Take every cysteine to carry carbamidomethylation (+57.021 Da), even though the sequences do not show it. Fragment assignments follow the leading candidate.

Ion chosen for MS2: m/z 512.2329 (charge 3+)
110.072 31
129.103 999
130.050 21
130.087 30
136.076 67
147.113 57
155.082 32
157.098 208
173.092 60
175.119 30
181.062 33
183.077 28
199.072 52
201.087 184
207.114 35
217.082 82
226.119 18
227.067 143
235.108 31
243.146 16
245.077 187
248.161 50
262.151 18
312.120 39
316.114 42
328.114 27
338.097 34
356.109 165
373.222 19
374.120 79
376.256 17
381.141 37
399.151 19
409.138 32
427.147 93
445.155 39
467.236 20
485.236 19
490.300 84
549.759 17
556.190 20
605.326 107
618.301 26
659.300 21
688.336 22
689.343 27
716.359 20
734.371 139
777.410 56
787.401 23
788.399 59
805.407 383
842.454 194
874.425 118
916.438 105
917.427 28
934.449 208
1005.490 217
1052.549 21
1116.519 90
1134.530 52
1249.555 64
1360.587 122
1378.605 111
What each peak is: 147.113 y1; 248.161 y2; 376.256 y3; 490.300 y4; 605.326 y5; 734.371 y6; 805.407 y7; 934.449 y8; 1005.490 y9; 1134.530 y10; 1249.555 y11; 1378.605 y12; 157.098 b2; 130.087 y1-NH3; 716.359 y6-H2O; 787.401 y7-H2O; 916.438 y8-H2O; 917.427 y8-NH3; 1116.519 y10-H2O; 1360.587 y12-H2O; 129.103 a2; 173.092 internal EA-CO; 183.077 internal EA-H2O; 201.087 internal EA; 217.082 internal ED-CO; 227.067 internal ED-H2O; 243.146 internal NK; 245.077 internal ED; 316.114 internal DEA; 356.109 internal EDE-H2O; 374.120 internal EDE; 445.155 internal EDEA
Putative peptide: GVEDEAEAEDNKTK (almost certain)
Calculated monoisotopic mass: 1533.6795 Da
Error: -1.7 ppm
Matched intensity: 76%
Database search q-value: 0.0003
Protein match: PRO11 (pro11, A0A8S8ZGG8)
Protein positions: 109-122
Protein's organism: Sordaria macrospora
Neutral mass: 1533.677 Da
Order taken from the database: G1-V2

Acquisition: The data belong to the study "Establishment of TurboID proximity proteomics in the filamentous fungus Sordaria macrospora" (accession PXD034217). Source organism: Sordaria macrospora. The sample: material: mycelium; medium: Sordaria Westergaard's medium with 50 nM biotin and 40 mg/L arginine; time: 4 days growth; treatment: biotin boost 10 µM, 30 min; extract: biotin affinity purification (Strep-Tactin). The proteins had been digested by trypsin. The instrument was Q Exactive HF. Charge deconvolution was applied to those fragments whose charge was readable.